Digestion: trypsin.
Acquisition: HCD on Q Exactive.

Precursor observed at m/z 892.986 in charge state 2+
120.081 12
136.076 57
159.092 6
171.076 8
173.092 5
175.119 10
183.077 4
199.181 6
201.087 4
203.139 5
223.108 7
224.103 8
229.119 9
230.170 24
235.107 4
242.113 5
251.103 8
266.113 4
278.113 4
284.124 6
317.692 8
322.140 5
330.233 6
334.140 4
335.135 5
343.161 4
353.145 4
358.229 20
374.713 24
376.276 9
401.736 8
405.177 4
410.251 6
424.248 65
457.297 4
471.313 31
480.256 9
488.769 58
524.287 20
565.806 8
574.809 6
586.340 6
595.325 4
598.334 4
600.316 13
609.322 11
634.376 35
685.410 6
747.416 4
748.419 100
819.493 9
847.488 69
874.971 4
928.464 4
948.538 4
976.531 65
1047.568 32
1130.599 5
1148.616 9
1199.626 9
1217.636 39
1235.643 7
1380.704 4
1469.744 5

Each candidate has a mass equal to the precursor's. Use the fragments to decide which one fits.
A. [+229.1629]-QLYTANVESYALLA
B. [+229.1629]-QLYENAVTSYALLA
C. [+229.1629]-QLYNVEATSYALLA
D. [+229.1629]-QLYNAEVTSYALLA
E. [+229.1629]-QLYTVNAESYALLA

Answer: C

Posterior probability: 0.99
Assigned peaks: imm Y (136.076) | int(AT) (173.092) | int(EA-H2O) (183.077) | int(EA) (201.087) | y2 (203.139) | int(SY-CO) (223.108) | int(VE) (229.119) | tag ion (230.170) | int(YA) (235.107) | int(SY) (251.103) | int(YN) (278.113) | int(SYA) (322.140) | a1 (330.233) | int(NVE) (343.161) | b1 (358.229) | b2 (471.313) | b3 (634.376) | b4 (748.419) | a5 (819.493) | b5 (847.488) | a6 (948.538) | b6 (976.531) | b7 (1047.568) | b8-H2O (1130.599) | b8 (1148.616) | b9-H2O (1217.636) | b9 (1235.643) | b10-H2O (1380.704) | b11 (1469.744)